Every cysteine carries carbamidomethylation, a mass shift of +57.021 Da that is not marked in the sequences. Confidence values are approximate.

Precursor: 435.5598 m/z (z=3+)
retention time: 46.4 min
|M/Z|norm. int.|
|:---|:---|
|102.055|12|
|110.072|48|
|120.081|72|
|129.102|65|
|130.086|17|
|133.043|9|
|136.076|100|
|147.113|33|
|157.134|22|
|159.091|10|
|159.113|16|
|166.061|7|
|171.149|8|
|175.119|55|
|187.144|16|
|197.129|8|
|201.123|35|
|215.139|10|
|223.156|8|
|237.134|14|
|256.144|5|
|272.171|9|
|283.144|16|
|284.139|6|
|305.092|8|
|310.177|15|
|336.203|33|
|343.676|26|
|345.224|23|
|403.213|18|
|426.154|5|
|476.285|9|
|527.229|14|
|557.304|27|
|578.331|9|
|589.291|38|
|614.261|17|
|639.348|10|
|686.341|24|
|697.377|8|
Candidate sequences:
* VVHIELSGCYK | near certain
Peak identities:
136.076: imm(Y)
129.102: y1-H2O
110.072: imm(H)
336.203: b3
147.113: y1
614.261: y5
130.086: y1-NH3
310.177: y2
527.229: y4
102.055: imm(E)
133.043: imm(C(cam))
578.331: b5
305.092: int. SGC
171.149: a2

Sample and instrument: Organism: Arabidopsis thaliana. Conditions of this sample: strain: Col-0; material: roots; treatment: naphthyl acetic acid; dose: 5 µM; time: 3 days after treatment (17 days growth); medium: 0.3x Murashige and Skoog, 1% sucrose, liquid; extract: anti-GFP co-immunoprecipitation of crosslinked microsomes. Protein digestion was performed with trypsin. Instrument of acquisition: Q Exactive.